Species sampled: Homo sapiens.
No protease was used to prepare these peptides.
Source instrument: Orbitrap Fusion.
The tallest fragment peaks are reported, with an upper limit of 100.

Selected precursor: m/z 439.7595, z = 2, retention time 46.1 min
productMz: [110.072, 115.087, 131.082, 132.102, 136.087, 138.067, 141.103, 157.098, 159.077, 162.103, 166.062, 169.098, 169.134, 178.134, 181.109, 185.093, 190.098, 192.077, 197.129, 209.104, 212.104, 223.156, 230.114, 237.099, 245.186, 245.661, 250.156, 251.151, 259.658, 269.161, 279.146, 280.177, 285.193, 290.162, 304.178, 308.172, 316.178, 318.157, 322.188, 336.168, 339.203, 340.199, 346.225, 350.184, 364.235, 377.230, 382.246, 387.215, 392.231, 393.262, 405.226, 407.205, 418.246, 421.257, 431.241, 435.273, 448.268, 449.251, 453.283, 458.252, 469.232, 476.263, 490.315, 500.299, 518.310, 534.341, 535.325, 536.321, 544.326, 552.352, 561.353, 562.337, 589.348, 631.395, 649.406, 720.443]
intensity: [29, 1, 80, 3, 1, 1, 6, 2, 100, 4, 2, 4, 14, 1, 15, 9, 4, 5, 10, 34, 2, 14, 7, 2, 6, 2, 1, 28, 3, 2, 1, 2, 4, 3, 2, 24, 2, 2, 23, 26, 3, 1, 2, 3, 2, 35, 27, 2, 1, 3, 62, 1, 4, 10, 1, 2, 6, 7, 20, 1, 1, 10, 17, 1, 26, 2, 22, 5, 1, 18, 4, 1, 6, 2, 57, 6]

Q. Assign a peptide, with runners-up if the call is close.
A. SAAPVAHLL [99%]

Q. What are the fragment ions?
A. 132.102 = y(1); 245.186 = y(2); 382.246 = y(3); 453.283 = y(4); 552.352 = y(5); 649.406 = y(6); 720.443 = y(7); 159.077 = b(2); 230.114 = b(3); 364.235 = y(3)-H2O; 435.273 = y(4)-H2O; 212.104 = b(3)-H2O; 131.082 = a(2); 141.103 = internal AP-CO; 169.098 = internal AP; 169.134 = internal PV-CO; 181.109 = internal AH-CO; 197.129 = internal PV; 209.104 = internal AH; 223.156 = internal HL-CO; 251.151 = internal HL; 308.172 = internal VAH; 322.188 = internal AHL; 339.203 = internal AAPV; 405.226 = internal PVAH; 421.257 = internal VAHL; 518.310 = internal PVAHL; 110.072 = immonium H

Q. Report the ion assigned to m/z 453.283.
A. The peak at m/z 453.283 comes from y(4), that is, the last 4 residues (AHLL), charge 1+.